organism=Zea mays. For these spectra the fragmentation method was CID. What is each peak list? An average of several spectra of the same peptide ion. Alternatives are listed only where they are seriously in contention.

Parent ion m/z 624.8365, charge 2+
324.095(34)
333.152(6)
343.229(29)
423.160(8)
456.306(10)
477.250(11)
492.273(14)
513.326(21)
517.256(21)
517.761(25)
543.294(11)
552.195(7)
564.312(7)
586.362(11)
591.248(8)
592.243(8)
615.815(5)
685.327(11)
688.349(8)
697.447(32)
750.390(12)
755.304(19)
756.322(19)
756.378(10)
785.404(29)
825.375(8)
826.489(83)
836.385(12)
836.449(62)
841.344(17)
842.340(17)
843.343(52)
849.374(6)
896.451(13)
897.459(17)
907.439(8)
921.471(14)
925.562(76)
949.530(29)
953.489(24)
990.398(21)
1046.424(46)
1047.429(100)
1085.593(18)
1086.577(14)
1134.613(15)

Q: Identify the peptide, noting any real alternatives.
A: YC[+57.0215]VEALGLPVK, 99%

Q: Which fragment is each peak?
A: [(324.10, "b2"), (343.23, "y3"), (423.16, "b3"), (456.31, "y4"), (513.33, "y5"), (543.29, "y10^2"), (552.20, "b4"), (615.82, "precursor-H2O^2"), (697.45, "y7"), (826.49, "y8"), (925.56, "y9"), (1085.59, "y10")]

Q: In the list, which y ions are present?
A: y3, y4, y5, y7, y8, y9 and y10.

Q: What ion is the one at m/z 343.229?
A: Assignment for m/z 343.229: y3, i.e. the last 3 residues (PVK), charge 1+.

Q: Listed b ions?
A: b2, b3 and b4.